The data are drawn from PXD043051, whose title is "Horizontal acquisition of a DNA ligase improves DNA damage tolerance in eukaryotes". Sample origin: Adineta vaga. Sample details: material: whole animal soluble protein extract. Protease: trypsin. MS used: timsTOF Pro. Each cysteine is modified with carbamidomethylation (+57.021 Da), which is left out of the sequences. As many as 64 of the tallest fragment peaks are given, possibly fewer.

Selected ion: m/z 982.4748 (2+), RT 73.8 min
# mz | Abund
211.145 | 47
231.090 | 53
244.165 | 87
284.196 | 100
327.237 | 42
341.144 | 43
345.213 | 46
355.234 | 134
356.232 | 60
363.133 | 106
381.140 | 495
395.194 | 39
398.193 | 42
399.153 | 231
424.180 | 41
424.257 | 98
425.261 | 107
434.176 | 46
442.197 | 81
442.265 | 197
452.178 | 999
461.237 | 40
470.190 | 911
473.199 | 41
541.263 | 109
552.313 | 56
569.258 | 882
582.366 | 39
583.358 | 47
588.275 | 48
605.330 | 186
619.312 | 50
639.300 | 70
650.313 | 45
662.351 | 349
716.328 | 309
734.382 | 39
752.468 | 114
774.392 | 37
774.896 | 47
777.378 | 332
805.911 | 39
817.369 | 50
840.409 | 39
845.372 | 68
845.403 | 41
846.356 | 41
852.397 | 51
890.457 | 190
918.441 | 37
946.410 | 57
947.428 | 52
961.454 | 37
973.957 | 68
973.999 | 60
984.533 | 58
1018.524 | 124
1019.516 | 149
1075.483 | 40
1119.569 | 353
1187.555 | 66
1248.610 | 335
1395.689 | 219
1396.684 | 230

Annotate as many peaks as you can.
| m/z | ion |
|---|---|
| 244.165 | y2+ |
| 345.213 | y3+ |
| 381.140 | b4-H2O+ |
| 399.153 | b4+ |
| 424.257 | y4-H2O+ |
| 442.265 | y4+ |
| 452.178 | b5-H2O+ |
| 470.190 | b5+ |
| 541.263 | a6+ |
| 569.258 | b6+ |
| 605.330 | y5+ |
| 662.351 | y6+ |
| 716.328 | b7+ |
| 774.896 | y14-NH3++ |
| 777.378 | y7+ |
| 817.369 | a8+ |
| 845.372 | b8+ |
| 852.397 | b16-NH3++ |
| 890.457 | y8+ |
| 918.441 | y17-NH3++ |
| 946.410 | b9+ |
| 973.957 | prec-NH3++ |

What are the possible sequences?
(pyro)-QGETAVFETKIDGYPTPK
Certainty: highly likely

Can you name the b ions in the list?
b4, b5, b6, b7, b8 and b9.

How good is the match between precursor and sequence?
Since the calculated m/z is 982.4860, the error works out to -11.4 ppm.

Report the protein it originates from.
Ig-like domain-containing protein (EDS130_LOCUS40038, A0A815Q749, Adineta ricciae), residues 12315 to 12332 (shared; other genes: 26).